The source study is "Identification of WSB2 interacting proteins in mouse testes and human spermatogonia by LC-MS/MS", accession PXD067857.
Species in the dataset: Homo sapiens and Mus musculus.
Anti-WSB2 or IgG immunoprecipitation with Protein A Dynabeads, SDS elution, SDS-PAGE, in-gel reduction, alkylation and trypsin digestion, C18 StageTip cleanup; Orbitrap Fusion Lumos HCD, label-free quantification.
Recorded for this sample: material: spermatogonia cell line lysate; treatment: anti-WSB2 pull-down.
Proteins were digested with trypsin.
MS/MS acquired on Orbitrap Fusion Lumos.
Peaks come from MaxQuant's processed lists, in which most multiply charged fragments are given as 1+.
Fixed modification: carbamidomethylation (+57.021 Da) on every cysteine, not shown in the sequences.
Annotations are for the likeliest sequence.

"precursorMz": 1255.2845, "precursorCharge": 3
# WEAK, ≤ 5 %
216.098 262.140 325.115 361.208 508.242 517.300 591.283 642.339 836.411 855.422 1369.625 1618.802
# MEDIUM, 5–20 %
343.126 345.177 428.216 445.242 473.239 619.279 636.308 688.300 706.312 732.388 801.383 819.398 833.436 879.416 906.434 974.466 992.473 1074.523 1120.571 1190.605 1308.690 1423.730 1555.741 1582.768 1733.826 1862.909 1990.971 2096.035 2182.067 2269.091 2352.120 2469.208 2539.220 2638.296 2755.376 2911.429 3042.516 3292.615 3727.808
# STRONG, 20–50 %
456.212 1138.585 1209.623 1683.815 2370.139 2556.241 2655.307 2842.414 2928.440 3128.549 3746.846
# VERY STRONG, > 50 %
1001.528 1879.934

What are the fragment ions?
216.098 b2, 262.140 y2, 343.126 b4-NH3, 345.177 internal SSGL, 361.208 y3, 445.242 a5, 456.212 b5-NH3, 473.239 b5, 517.300 y4, 619.279 b6-NH3, 732.388 y6, 833.436 y7, 836.411 b8, 992.473 b10-H2O, 1001.528 y9, 1120.571 y10-H2O, 1138.585 y10, 1190.605 b12-H2O, 1209.623 y11, 1308.690 y12, 1683.815 y15, 1862.909 y17-NH3, 1879.934 y17, 1990.971 y18-NH3, 2269.091 y21, 2352.120 y22-H2O, 2370.139 y22, 2469.208 y23, 2539.220 y24-NH3, 2556.241 y24, 2638.296 y25-NH3, 2655.307 y25, 2911.429 y28-NH3, 2928.440 y28, 3128.549 y30

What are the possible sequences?
QSSGLYSLSSVVSVTSSSQPVTCNVAHPATNTK(fo)VDK
ID confidence: 0.90
Other contenders: -

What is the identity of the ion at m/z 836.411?
m/z 836.411 is b8: the first 8 residues (QSSGLYSL), charge 1+.

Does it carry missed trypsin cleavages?
Missed sites: 0.

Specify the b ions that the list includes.
b2, b5 and b8.

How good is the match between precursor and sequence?
Calc. m/z 1255.2863, error -1.4 ppm.